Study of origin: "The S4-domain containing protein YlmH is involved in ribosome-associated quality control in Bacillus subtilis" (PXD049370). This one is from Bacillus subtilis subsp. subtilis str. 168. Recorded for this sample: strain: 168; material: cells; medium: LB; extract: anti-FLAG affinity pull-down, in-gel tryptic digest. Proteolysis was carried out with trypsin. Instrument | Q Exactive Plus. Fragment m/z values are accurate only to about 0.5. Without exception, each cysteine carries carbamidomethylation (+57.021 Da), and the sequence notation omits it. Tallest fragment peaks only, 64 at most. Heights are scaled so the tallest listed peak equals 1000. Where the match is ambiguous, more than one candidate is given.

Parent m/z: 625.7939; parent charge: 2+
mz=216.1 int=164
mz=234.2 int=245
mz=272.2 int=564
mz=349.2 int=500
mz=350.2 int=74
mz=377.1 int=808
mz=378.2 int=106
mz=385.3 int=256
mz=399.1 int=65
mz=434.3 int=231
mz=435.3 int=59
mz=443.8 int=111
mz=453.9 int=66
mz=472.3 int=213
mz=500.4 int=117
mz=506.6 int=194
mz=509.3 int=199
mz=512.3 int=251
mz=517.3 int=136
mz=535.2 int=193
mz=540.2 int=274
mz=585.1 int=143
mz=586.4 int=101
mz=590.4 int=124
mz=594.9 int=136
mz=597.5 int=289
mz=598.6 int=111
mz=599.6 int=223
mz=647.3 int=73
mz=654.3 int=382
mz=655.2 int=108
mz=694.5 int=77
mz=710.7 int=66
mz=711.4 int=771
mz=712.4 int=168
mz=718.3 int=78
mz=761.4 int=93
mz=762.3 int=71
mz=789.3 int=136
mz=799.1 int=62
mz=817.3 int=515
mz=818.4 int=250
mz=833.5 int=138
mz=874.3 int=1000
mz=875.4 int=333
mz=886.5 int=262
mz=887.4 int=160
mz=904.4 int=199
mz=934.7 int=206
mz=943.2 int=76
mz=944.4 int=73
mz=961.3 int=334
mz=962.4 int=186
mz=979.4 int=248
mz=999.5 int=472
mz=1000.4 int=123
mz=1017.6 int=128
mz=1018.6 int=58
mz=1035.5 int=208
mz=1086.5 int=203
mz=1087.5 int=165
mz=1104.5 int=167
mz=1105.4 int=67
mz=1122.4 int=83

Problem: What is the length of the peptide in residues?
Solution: The peptide is 11 residues long.

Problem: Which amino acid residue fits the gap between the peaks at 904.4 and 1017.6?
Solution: The observed gap, 113.2, agrees with the residue mass of leucine or isoleucine (L/I), 113.1.

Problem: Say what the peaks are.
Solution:
234.2 → y2
349.2 → a4
377.1 → b4
378.2 → b4 isotope
434.3 → y4
435.3 → y4 isotope
509.3 → b9++
540.2 → b5
597.5 → y5
598.6 → y5 isotope
654.3 → b6
655.2 → b6 isotope
694.5 → y6-NH3
711.4 → y6
712.4 → y6 isotope
817.3 → b7
818.4 → b7 isotope
874.3 → y7
875.4 → y7 isotope
886.5 → b8-H2O
904.4 → b8
999.5 → b9-H2O
1000.4 → b9-H2O isotope
1017.6 → b9
1018.6 → b9 isotope
1086.5 → b10-H2O
1104.5 → b10
1105.4 → b10 isotope

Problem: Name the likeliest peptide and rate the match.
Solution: [-17.0265]-QAGHYNYSLSK
How sure: secure, 99%

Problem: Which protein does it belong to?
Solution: DNA-binding transcriptional activator AdeR (adeR, P71073), residues 337 to 347.

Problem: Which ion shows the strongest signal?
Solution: The peak at m/z 874.3 is y7: the last 7 residues (YNYSLSK), charge 1+.

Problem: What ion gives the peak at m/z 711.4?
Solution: Identity of m/z 711.4: y6 - the last 6 residues (NYSLSK), charge 1+.

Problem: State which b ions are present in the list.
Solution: b4, b5, b6, b7, b8, b9 and b10.